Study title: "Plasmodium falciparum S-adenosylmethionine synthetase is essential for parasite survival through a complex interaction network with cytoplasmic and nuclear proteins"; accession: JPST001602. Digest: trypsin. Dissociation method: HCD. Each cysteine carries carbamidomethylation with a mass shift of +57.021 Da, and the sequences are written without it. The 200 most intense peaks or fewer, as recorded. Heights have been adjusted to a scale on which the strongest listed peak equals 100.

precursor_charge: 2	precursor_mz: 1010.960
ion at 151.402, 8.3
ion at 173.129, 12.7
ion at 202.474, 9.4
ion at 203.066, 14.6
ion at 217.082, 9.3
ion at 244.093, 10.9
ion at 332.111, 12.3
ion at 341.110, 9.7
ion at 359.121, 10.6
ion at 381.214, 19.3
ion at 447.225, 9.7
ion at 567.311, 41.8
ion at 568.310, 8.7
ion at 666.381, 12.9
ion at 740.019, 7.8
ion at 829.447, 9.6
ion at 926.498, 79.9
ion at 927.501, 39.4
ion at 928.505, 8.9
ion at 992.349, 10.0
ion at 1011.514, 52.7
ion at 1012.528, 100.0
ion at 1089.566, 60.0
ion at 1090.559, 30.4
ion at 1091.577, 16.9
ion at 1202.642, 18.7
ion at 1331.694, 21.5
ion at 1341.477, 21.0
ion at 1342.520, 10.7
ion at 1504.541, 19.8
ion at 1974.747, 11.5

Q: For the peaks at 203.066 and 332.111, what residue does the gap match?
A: The residue matching the gap of 129.045 is glutamate (E), residue mass 129.043.

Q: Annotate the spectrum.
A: 381.214 [y3 +SFK] | 567.311 [y5 +SV] | 666.381 [y6 +V] | 829.447 [y7 +Y] | 926.498 [y8 +P] | 1089.566 [y9 +Y] | 1202.642 [y10 +I] | 1331.694 [y11 +E] | 203.066 [b2 +SD] | 332.111 [b3 +E] | 244.093 [internal-EN] | 341.110 [internal-DEN-H2O] | 359.121 [internal-DEN] | 447.225 [internal-PYVS] | 568.310 [y5 isotope] | 927.501 [y8 isotope] | 928.505 [y8 2nd isotope]

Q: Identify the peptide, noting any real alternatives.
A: SDENDEEIYPYVSVSFK
ID confidence: secure
Other candidates: none found

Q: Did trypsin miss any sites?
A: There are none.

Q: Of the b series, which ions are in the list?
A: b2 and b3.

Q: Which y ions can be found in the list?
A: y3, y5, y6, y7, y8, y9, y10 and y11.